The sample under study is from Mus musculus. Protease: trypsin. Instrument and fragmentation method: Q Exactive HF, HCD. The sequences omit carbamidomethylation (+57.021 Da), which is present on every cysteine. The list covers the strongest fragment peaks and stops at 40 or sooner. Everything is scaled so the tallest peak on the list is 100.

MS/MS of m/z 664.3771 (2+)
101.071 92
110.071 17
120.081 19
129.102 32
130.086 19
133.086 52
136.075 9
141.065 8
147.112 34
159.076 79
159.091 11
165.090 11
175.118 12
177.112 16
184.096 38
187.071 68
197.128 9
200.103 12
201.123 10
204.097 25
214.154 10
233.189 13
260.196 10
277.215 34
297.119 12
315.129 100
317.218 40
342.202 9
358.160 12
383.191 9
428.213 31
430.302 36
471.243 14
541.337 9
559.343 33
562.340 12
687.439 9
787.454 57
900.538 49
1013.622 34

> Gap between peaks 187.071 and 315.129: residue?
Subtraction gives 128.058, which matches the residue mass of glutamine (Q) (128.059).

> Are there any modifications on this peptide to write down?
Yes, the peptide bears succinylation on K6.

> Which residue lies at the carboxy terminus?
Residue: lysine (K).

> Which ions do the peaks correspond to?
{"147.112": "y1 +K", "260.196": "y2 +L", "317.218": "y3 +G", "430.302": "y4 +L", "559.343": "y5 +E", "787.454": "y6 +K[Succinyl]", "900.538": "y7 +I", "1013.622": "y8 +L", "187.071": "b2 +DA", "315.129": "b3 +Q", "428.213": "b4 +L", "129.102": "y1-H2O", "130.086": "y1-NH3", "541.337": "y5-H2O", "562.340": "y9-H2O 2+", "297.119": "b3-H2O", "159.076": "a2", "200.103": "internal AQ", "342.202": "internal IK[Succinyl]", "358.160": "internal K[Succinyl]E", "471.243": "internal IK[Succinyl]E", "101.071": "immonium Q"}

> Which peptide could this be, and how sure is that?
* DAQLIK[Succinyl]ELGLK (secure, 99%)

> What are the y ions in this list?
y1, y2, y3, y4, y5, y6, y7 and y8.